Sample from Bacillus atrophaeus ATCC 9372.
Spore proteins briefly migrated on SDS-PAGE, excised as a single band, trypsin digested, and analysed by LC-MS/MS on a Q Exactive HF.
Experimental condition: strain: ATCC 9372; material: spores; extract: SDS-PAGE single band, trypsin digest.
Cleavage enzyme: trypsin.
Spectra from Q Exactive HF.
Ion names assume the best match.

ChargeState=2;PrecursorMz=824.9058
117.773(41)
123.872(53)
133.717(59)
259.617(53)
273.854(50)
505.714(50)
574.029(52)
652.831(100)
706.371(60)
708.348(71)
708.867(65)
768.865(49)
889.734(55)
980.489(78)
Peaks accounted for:
- y6, 706.371
- y8 +HH, 980.489
- y11++ +PNI, 652.831
- y12-NH3++, 708.348
Top hit: SEQPNIHHLTTESR
Certainty: uncertain, 60%
Alternatives: none of these, uncertain, 40%